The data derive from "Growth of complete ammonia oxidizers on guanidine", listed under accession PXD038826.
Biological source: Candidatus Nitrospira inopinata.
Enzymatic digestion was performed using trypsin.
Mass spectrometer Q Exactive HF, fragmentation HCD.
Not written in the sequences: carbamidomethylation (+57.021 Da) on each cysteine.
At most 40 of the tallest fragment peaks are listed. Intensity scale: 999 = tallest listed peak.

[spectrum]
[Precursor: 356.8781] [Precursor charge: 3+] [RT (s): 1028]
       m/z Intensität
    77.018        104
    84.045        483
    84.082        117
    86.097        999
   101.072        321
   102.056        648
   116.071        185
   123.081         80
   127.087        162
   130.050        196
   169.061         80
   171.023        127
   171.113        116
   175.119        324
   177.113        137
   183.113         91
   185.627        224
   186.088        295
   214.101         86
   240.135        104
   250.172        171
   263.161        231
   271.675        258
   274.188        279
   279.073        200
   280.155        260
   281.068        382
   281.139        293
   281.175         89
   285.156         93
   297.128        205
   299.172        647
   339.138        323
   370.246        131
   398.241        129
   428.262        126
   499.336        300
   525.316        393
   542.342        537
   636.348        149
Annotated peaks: 175.119 y1 | 274.188 y2 | 542.342 y4 | 271.675 y4++ | 171.113 b2 | 299.172 b3 | 398.241 b4 | 428.262 y3-NH3 | 525.316 y4-NH3 | 263.161 y4-NH3++ | 370.246 a4 | 186.088 internal GQ | 285.156 internal GQV | 84.045 imm E-H2O | 86.097 imm L/I | 101.072 imm Q | 102.056 imm E
Match: IGQVEPK(+43.01)VR (confidence 90%)
Modified residues: carbamylation on K7 | Chemical formula: C46H81N15O14 | Theoretical neutral mass: 1067.6087 Da | Mass error: +3.5 ppm | Matched intensity: 60% | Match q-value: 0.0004 | Order taken from the database: I1-G2, P6-K7